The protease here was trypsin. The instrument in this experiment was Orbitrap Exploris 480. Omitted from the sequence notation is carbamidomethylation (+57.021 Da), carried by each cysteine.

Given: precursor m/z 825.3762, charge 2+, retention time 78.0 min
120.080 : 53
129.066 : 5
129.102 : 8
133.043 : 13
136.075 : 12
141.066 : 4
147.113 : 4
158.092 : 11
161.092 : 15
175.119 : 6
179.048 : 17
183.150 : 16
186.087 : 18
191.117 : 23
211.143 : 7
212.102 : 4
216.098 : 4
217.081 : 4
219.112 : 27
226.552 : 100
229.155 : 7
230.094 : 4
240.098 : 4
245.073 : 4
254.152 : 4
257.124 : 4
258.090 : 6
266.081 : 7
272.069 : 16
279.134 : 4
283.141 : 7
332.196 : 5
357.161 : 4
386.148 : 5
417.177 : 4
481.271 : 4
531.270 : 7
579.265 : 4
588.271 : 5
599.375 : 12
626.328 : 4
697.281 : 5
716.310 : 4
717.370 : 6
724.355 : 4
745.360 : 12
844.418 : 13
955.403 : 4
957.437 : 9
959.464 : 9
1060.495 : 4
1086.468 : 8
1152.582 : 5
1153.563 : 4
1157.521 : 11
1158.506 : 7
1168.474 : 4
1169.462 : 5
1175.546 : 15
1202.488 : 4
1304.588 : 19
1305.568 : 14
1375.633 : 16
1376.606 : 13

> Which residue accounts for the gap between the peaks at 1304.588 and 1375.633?
Gap 71.045: alanine (A), residue mass 71.037.

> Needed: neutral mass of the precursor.
1648.738 Da; that is (m/z − 1.00728) times 2.

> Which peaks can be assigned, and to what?
y_2 = 161.092 | y_13^2 = 716.310 | b_2 = 219.112 | b_3 = 332.196 | b_6 = 745.360 | b_8 = 959.464 | b_9 = 1060.495 | b_10 = 1175.546 | b_10^2 = 588.271 | b_11 = 1304.588 | b_12 = 1375.633 | y_3-H2O = 257.124 | b_10-H2O = 1157.521 | b_10-H2O^2 = 579.265 | a_2 = 191.117 | a_6 = 717.370 | immonium F = 120.080

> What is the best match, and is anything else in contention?
FALEFHVDTDEANAA - 99%